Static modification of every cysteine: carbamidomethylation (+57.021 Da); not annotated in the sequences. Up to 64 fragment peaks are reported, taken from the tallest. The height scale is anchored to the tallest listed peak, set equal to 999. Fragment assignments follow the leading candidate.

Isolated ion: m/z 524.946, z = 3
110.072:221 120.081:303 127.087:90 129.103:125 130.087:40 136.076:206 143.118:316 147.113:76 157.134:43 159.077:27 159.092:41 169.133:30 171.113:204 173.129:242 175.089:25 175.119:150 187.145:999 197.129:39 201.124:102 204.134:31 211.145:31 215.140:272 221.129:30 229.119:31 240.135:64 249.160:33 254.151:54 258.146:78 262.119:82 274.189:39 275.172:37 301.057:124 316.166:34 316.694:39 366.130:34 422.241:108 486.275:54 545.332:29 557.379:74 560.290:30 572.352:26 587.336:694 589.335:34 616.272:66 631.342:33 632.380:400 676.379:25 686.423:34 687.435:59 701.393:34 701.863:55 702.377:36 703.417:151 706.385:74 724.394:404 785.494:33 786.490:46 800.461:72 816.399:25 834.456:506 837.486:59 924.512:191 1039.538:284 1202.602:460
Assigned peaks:
- y1, 175.12
- y5, 587.34
- y6, 724.39
- y7, 837.49
- y8, 924.51
- y9, 1039.54
- y10, 1202.60
- y12 2+, 701.86
- b2, 171.11
- b3, 258.15
- b3-H2O, 240.14
- a2, 143.12
- int(AS), 159.08
- int(SI-CO), 173.13
- int(SI), 201.12
- int(YDS), 366.13
- immonium H, 110.07
- immonium Y, 136.08
Call: VASIYDSLHPAMLR
Match probability: 99%
Could also be: none
Intensity explained: 45%
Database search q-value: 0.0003
Precursor neutral mass: 1571.816 Da
Order not shown by the fragments: V1-A2, P10-L13

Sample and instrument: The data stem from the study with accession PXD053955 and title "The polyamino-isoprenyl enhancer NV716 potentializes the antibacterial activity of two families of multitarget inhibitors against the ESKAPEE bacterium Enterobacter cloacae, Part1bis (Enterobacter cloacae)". The sample originates from Enterobacter cloacae. Sample conditions: strain: ATCC 23355; material: cell lysate; extract: streptavidin enrichment of click-labelled proteins. Protease used: trypsin. The data come from Q Exactive Plus. Processing: isotope clusters collapsed and converted to charge 1; other peaks left as measured.